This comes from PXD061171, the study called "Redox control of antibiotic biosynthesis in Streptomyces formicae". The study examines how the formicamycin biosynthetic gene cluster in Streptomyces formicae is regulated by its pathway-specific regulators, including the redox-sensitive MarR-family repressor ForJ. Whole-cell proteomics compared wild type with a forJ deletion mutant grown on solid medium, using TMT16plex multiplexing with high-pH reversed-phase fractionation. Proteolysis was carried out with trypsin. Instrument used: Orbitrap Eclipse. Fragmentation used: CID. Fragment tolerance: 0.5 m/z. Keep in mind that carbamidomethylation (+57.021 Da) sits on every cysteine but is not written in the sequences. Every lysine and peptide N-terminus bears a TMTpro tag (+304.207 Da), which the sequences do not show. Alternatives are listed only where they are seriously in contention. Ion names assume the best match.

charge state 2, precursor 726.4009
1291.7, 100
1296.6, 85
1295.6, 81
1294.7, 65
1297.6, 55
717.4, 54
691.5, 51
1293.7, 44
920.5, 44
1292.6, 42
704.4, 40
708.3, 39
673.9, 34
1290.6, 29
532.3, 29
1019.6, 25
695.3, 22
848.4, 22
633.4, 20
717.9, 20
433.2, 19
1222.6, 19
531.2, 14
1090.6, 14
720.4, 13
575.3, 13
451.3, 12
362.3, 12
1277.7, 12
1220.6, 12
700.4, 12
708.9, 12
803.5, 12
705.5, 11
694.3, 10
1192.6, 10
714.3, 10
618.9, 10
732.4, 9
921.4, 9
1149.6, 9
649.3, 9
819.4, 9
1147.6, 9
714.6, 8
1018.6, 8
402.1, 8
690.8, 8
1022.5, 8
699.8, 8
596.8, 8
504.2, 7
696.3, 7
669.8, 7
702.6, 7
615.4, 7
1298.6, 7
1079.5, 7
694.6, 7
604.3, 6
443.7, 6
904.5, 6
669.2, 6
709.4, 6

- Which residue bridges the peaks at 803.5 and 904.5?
  Gap 101.0: threonine (T), residue mass 101.0.

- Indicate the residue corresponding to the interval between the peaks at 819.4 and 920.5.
  A difference of 101.1 is observed; it matches threonine (T), residue mass 101.0.

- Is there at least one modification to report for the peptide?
  No reportable modification.

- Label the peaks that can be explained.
  y6 = 649.3, y7 +A = 720.4, y8 +V = 819.4, y9 +T = 920.5, y10 +V = 1019.6, y11 +A = 1090.6, b1 +G = 362.3, b2 +A = 433.2, b3 +V = 532.3, b4 +T = 633.4, b5 +V = 732.4, b6 +A = 803.5, b7 +T = 904.5, b8 +N = 1018.6, b9 +M = 1149.6, b10 +A = 1220.6, b11 +G = 1277.7, y5-NH3 = 531.2, b4-H2O = 615.4, a3 = 504.2, a10 = 1192.6, precursor-H2O 2+ = 717.4, y9 iso1 = 921.4

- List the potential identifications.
  GAVTVATNMAGR
Match probability: 0.99

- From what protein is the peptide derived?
  Protein translocase subunit SecA (secA, A0A291Q9L4), residues 496 to 507.

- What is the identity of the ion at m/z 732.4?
  The ion b5 gives the peak at m/z 732.4; it corresponds to the first 5 residues (GAVTV), charge 1+.

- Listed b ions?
  b1, b2, b3, b4, b5, b6, b7, b8, b9, b10 and b11.

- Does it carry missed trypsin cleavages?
  There are none.